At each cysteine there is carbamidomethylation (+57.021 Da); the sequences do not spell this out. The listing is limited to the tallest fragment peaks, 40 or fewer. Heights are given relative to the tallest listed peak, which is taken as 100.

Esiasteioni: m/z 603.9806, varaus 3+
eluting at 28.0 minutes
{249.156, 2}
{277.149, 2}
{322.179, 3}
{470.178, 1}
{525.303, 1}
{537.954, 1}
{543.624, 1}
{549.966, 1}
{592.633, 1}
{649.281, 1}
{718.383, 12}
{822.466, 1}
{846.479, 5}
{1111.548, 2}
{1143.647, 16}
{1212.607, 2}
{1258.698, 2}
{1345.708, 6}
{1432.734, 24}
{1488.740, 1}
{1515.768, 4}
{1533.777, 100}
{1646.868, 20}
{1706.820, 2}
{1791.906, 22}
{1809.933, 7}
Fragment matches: 249.156: a2; 649.281: b6-H2O; 718.383: y6; 846.479: y7; 1143.647: y10; 1345.708: y12; 1432.734: y13; 1488.740: b14; 1515.768: y14-H2O; 1533.777: y14; 1646.868: y15; 1809.933: precursor
ID: YLTSSDPTVKPALDFR
ID confidence: 0.99
Formula: C82H128N20O26
Monoisotopic mass: 1808.9309 Da
Mass error: -6.0 ppm
Explained intensity: 82%
Cleavages seen: 8 of 15
Protein: Glucose-methanol-choline oxidoreductase N-terminal domain-containing protein (PDIGIT_LOCUS13166, A0A9W4UQ24)
Position in protein: 390-405
Organism: Periconia digitata
Neutral mass: 1808.920 Da
Termini: one end was not made by the enzyme
Order not fixed by the main ion series: S5-D6, P7-V9, P11-D14, F15-R16

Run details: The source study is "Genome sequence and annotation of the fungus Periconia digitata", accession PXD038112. Sample from Periconia digitata. Sample details: strain: Y3 (CNCM I-4278); material: mycelium. Peptides were generated by digestion with trypsin. Acquisition was done on timsTOF Pro.